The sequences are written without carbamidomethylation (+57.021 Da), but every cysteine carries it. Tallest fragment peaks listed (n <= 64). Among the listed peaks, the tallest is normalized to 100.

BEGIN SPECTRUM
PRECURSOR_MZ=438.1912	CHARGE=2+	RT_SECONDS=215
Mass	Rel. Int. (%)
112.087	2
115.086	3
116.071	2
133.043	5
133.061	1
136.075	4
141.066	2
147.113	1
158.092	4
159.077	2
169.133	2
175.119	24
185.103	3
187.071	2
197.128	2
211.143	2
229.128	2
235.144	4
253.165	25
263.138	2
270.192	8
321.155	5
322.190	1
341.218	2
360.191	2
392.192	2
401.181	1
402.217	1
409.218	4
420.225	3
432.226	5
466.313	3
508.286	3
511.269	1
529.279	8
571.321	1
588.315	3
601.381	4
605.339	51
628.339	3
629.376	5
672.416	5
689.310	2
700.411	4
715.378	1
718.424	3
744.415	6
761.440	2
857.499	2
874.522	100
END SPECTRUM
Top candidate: ADCPPGMK [very likely, 90%]
Formula: C35H58N10O12S2; Theoretical neutral mass: 874.3677 Da; Precursor error: +0.2 ppm; Matched intensity: 8%; Backbone bonds with an ion: 4 of 7; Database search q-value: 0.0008; Neutral mass: 874.368 Da
Fragment annotation: immonium C(cam) = 133.043, y1+ = 147.113, a2+ = 159.077, b2+ = 187.071, y4+ = 432.226, y5+ = 529.279, y6+ = 689.310

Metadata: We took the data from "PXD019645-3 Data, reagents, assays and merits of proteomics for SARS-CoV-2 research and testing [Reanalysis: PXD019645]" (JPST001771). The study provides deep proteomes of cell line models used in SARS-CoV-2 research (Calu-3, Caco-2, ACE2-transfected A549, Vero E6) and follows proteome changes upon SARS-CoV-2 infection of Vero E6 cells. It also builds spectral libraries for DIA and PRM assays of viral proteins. Recorded for this sample: material: cells. Proteolysis: trypsin. Spectrometer: Orbitrap Fusion Lumos.